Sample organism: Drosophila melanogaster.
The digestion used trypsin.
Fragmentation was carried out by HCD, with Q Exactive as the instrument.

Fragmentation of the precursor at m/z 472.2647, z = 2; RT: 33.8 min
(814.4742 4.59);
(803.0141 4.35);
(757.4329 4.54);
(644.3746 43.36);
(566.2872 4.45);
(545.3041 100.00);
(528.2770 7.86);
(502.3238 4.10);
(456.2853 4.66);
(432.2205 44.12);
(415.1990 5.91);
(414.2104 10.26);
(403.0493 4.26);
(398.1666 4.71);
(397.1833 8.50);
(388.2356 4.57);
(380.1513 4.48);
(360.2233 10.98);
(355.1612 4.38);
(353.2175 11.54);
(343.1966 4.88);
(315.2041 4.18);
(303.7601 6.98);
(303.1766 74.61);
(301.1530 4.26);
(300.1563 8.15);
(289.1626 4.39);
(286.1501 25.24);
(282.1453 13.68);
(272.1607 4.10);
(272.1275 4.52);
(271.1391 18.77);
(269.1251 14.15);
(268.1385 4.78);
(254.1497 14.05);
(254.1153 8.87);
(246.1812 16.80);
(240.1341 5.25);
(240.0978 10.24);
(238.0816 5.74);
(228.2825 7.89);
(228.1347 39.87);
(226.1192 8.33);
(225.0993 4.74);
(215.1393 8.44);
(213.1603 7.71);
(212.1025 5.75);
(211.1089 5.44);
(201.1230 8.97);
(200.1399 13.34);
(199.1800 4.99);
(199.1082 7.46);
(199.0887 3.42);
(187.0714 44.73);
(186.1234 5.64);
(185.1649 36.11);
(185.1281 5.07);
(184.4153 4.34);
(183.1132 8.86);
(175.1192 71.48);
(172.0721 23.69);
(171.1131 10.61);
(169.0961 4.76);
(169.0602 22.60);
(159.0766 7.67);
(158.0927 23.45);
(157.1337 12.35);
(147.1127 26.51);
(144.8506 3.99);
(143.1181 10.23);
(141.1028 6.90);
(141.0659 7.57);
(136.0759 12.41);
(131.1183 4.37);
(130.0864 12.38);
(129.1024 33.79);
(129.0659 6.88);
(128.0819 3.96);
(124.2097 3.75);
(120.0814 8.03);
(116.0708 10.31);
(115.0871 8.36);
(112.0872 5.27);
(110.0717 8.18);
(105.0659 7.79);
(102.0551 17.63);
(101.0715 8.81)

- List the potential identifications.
  EGLVIEQR [very high, 99%]

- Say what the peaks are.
  101.0715 → Imm-Q
102.0551 → a1+
112.0872 → Imm-R-NH3
143.1181 → int(GL-CO)
158.0927 → y1-NH3+
159.0766 → a2+
169.0602 → b2-H2O+
171.1131 → int(GL)
175.1192 → y1+
185.1649 → int(LV-CO)
187.0714 → b2+
213.1603 → int(LV)
272.1607 → a3+
282.1453 → b3-H2O+
286.1501 → y2-NH3+
300.1563 → b3+
303.1766 → y2+
414.2104 → y3-H2O+
415.1990 → y3-NH3+
432.2205 → y3+
528.2770 → y4-NH3+
545.3041 → y4+
644.3746 → y5+
814.4742 → y7+

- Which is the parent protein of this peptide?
  PDZ and LIM domain protein Zasp (Zasp52, A1ZA47), residues 815 to 822.

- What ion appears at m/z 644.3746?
  Assignment for m/z 644.3746: y5+, i.e. the last 5 residues (VIEQR), charge 1+.

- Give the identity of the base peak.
  m/z 545.3041 is labelled y4+, which refers to the last 4 residues (IEQR), charge 1+.

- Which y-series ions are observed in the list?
  y1, y2, y3, y4, y5 and y7.